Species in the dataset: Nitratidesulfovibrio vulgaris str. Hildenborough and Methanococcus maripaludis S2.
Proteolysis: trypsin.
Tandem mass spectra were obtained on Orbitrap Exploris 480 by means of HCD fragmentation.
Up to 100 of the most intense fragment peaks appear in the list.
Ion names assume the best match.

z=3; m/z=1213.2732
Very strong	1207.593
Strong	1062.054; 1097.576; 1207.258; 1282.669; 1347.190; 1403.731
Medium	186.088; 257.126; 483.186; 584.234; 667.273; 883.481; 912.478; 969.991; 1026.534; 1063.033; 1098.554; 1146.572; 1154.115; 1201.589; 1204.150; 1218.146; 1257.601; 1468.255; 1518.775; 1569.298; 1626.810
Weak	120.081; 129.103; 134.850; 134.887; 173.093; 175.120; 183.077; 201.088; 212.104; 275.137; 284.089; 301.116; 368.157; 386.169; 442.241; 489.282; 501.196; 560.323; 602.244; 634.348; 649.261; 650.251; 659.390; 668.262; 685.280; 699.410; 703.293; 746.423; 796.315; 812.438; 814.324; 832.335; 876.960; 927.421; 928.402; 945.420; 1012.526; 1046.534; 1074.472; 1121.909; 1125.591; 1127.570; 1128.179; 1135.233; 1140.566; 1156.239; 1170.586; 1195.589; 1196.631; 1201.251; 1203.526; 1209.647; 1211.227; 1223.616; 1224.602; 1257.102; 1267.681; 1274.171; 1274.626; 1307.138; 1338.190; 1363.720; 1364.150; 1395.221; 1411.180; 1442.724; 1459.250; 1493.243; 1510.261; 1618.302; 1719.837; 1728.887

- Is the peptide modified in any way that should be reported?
  Nope.

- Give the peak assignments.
  175.120 → y1 +R
489.282 → y5
560.323 → y6 +A
659.390 → y7 +V
746.423 → y8 +S
883.481 → y9 +H
442.241 → y9(2+)
1012.526 → y10 +E
1196.631 → y12 +AL
1267.681 → y13 +A
634.348 → y13(2+)
812.438 → y16(2+) +RAE
876.960 → y17(2+) +E
912.478 → y18(2+) +A
969.991 → y19(2+) +D
1026.534 → y20(2+) +L
1062.054 → y21(2+) +A
1097.576 → y22(2+) +A
1154.115 → y23(2+) +L
1218.146 → y24(2+) +Q
1282.669 → y25(2+) +E
1347.190 → y26(2+) +E
1403.731 → y27(2+) +L
1468.255 → y28(2+) +E
1518.775 → y29(2+) +T
1569.298 → y30(2+) +T
1626.810 → y31(2+) +D
1127.570 → y32(3+) +Q
1146.572 → y33(3+) +G
201.088 → b2 +EA
386.169 → b4 +GQ
501.196 → b5 +D
602.244 → b6 +T
703.293 → b7 +T
832.335 → b8 +E
945.420 → b9 +L
1074.472 → b10 +E
1203.526 → b11 +E
1257.102 → b24(2+)
1209.647 → y24-17(2+)
1338.190 → y26-18(2+)
1395.221 → y27-17(2+)
1459.250 → y28-18(2+)
1510.261 → y29-17(2+)
1618.302 → y31-17(2+)
183.077 → b2-18
368.157 → b4-18
483.186 → b5-18
584.234 → b6-18
685.280 → b7-18
814.324 → b8-18
927.421 → b9-18
928.402 → b9-17
173.093 → a2
1207.258 → precursor-18(3+)
1207.593 → precursor-17(3+)
186.088 → GQ internal
257.126 → AGQ internal
301.116 → GQD internal
1257.601 → b24(2+)+i

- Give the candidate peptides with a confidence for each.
  EAGQDTTELEEQLAALDAERAEAALEHSVAGSIGR
ID confidence: probable, 90%